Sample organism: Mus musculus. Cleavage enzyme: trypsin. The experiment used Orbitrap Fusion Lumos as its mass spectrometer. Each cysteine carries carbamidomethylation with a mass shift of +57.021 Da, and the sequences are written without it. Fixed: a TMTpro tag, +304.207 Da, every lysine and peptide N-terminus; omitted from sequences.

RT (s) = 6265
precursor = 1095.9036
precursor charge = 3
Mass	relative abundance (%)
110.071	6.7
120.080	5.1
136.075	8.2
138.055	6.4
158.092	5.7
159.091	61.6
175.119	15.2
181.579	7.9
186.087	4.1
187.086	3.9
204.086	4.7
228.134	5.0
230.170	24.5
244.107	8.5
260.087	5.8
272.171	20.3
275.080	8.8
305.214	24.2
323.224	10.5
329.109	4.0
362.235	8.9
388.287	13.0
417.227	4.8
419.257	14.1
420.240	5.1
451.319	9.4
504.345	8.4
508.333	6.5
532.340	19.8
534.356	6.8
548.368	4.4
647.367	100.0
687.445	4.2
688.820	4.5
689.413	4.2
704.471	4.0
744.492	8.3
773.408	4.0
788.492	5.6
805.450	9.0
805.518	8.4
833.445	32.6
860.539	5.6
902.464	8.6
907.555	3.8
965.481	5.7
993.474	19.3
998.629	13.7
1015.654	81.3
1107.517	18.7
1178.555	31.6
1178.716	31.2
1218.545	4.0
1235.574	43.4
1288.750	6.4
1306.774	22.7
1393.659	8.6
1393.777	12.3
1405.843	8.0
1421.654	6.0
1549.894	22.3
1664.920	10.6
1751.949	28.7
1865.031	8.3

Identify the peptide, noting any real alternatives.
GGLDWCNAGWLSDGSVQYPITKPR (confidence 0.99)

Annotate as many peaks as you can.
647.367 -> b4 | 1015.654 -> y6 | 159.091 -> Imm-W | 1235.574 -> b9 | 833.445 -> b5 | 1178.555 -> b8 | 1178.716 -> y7 | 1751.949 -> y13 | 305.214 -> cleaved tag | 1306.774 -> y8 | 1549.894 -> y11 | 272.171 -> y2 | 532.340 -> b3 | 993.474 -> b6 | 1107.517 -> b7 | 175.119 -> y1 | 419.257 -> b2 | 998.629 -> y6-NH3 | 1664.920 -> y12 | 805.450 -> a5 | 362.235 -> b1 | 275.080 -> internal CN | 1393.659 -> a10 | 244.107 -> internal GW | 504.345 -> a3 | 805.518 -> y4 | 744.492 -> internal PITK | 1865.031 -> y14 | 136.075 -> Imm-Y | 1405.843 -> y9 | 534.356 -> internal TK | 508.333 -> y6²⁺ | 1421.654 -> b10 | 260.087 -> internal SDG | 158.092 -> y1-NH3 | 965.481 -> a6 | 788.492 -> y4-NH3 | 228.134 -> internal VQ | 687.445 -> y3-NH3 | 186.087 -> internal NA | 704.471 -> y3 | 1218.545 -> b9-NH3

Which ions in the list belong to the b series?
b1, b2, b3, b4, b5, b6, b7, b8, b9 and b10.

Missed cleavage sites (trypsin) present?
None.

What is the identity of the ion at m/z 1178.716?
m/z 1178.716 is labelled y7, which refers to the last 7 residues (YPITKPR), charge 1+.

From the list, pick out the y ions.
y1, y2, y3, y4, y6, y7, y8, y9, y11, y12, y13 and y14.